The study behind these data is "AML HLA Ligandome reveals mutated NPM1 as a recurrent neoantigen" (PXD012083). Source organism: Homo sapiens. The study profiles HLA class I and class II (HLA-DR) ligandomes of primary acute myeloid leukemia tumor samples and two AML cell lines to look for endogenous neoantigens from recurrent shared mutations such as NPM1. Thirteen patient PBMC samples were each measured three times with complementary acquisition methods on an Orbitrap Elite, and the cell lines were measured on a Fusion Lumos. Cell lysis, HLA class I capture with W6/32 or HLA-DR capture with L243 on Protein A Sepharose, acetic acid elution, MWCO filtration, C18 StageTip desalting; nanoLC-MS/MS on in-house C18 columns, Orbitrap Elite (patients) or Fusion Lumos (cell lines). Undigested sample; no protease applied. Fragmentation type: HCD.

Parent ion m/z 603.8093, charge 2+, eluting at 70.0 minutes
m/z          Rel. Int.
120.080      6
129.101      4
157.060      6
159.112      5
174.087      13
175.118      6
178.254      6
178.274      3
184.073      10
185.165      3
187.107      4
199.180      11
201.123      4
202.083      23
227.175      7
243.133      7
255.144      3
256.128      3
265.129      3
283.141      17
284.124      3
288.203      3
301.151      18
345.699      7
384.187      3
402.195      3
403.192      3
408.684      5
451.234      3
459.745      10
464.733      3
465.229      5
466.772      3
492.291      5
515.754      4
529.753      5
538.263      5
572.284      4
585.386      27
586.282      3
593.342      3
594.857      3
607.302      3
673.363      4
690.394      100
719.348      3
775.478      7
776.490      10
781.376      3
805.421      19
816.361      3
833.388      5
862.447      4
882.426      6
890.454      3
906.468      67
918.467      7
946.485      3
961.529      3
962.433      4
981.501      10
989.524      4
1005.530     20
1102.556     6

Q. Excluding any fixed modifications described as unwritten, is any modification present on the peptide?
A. No.

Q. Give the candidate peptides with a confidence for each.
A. NSVTDPTGFLR, probability 0.99

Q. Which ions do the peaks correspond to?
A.
y1 +R	175.12
y2 +L	288.20
y4 +GF	492.29
y5 +T	593.34
y6 +P	690.39
y6++	345.70
y7 +D	805.42
y8 +T	906.47
y9 +V	1005.53
b2 +NS	202.08
b3 +V	301.15
b4 +T	402.20
y6-NH3	673.36
b2-H2O	184.07
b3-H2O	283.14
b3-NH3	284.12
b4-H2O	384.19
a2	174.09
int(SV-CO)	159.11
int(SV)	187.11
int(VT)	201.12
int(PTG)	256.13
imm. F	120.08

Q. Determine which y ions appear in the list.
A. y1, y2, y4, y5, y6, y7, y8 and y9.

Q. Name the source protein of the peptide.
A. Tetratricopeptide repeat protein 28 (TTC28, Q96AY4), residues 1338 to 1348.